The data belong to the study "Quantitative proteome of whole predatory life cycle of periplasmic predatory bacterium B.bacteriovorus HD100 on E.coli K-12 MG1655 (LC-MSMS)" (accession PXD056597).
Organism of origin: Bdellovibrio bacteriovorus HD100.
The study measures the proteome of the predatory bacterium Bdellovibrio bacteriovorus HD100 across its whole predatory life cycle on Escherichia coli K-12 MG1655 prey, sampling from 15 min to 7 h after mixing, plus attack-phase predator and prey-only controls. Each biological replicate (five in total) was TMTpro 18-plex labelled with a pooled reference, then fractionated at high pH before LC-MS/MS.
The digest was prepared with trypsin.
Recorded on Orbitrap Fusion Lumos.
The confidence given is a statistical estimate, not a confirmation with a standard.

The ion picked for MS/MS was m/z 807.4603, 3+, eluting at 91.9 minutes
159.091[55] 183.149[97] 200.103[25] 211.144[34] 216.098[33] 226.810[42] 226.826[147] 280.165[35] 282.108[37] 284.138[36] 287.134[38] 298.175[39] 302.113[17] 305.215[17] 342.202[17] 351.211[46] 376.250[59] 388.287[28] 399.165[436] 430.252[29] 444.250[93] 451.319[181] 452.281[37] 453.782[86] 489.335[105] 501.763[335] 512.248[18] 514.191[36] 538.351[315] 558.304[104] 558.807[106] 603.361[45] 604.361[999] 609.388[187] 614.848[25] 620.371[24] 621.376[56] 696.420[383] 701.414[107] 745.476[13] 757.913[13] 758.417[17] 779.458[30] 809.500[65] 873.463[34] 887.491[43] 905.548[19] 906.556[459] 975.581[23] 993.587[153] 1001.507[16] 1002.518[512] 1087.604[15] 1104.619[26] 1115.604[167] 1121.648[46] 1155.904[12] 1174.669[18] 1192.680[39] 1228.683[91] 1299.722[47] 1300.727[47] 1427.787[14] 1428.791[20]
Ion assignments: {"y1": 451.319, "y2": 538.351, "y3": 609.388, "y4": 696.420, "y5": 809.500, "y6": 906.556, "y6^2": 453.782, "y7": 993.587, "y8": 1121.648, "y9": 1192.680, "b1": 376.250, "b2": 489.335, "b3": 604.361, "b4": 701.414, "b5": 887.491, "b6": 1002.518, "b7": 1115.604, "b8": 1228.683, "b9": 1299.722, "b10": 1427.787, "y7-H2O": 975.581, "y8-NH3": 1104.619, "y9-H2O": 1174.669, "a7": 1087.604, "int. PI-CO": 183.149, "int. AQ": 200.103, "int. PI": 211.144, "int. QS": 216.098, "int. SPI-H2O": 280.165, "int. PW": 284.138, "int. AQS": 287.134, "int. SPI": 298.175, "int. WD": 302.113, "int. DLL": 342.202, "int. DPW": 399.165, "int. LDPW": 512.248, "int. DPWD": 514.191, "imm W": 159.091, "tag ion": 305.215, "b9+i": 1300.727, "b10+i": 1428.791}
Top hit: (tmtpro)-ALDPWDLLAQSPISASK(tmtpro)
Assignment confidence: almost certain, 99%
Modified residues: a TMTpro tag on the N-terminus and a TMTpro tag on K17; Chemical formula: C98[13C]14H180N22[15N]4O32; Calculated monoisotopic mass: 2419.3608 Da; Intensity explained: 80%; Species: Bdellovibrio bacteriovorus; Order taken from the database: none